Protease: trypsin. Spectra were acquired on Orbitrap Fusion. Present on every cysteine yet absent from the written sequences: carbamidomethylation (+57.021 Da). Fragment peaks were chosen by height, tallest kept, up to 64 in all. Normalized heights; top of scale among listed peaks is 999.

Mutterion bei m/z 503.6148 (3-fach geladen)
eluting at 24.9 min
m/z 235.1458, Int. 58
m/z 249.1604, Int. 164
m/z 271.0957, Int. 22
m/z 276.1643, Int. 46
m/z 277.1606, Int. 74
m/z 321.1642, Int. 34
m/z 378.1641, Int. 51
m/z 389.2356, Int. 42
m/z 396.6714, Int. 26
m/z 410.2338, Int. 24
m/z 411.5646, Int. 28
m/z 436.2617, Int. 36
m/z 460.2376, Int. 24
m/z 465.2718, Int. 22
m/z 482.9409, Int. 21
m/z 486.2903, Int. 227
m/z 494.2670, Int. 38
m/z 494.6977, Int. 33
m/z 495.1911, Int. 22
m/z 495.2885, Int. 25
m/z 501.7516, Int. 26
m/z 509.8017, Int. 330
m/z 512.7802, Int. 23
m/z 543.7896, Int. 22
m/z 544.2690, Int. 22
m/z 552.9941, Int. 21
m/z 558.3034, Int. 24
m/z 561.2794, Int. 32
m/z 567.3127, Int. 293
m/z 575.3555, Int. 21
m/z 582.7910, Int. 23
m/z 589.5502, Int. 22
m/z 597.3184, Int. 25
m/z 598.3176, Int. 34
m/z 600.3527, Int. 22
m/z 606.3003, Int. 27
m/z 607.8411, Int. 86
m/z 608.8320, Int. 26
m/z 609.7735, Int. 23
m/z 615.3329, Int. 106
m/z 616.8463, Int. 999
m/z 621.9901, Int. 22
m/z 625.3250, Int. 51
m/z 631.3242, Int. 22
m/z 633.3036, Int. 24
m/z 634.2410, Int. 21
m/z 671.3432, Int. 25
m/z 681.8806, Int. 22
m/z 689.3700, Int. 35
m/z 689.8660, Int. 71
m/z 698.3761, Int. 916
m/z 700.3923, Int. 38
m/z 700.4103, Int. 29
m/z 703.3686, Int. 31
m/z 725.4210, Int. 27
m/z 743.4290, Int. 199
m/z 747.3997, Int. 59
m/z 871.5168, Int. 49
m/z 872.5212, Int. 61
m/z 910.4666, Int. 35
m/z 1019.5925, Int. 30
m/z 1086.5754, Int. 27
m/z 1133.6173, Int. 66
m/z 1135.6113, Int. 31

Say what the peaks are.
a2 249.1604
internal-YVD 378.1641
y3 389.2356
y10^3+ 411.5646
y7^2+ 436.2617
y4 486.2903
y8^2+ 509.8017
y9-18^2+ 558.3034
y9^2+ 567.3127
y5-18 597.3184
y10-18^2+ 607.8411
b10-17^2+ 608.8320
y5 615.3329
y10^2+ 616.8463
y11-18^2+ 689.3700
y11-17^2+ 689.8660
y11^2+ 698.3761
y6-18 725.4210
y6 743.4290
y7 871.5168
y9 1133.6173

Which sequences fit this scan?
LYVDFKKEPLEK
Probability: 0.99
Competing matches: -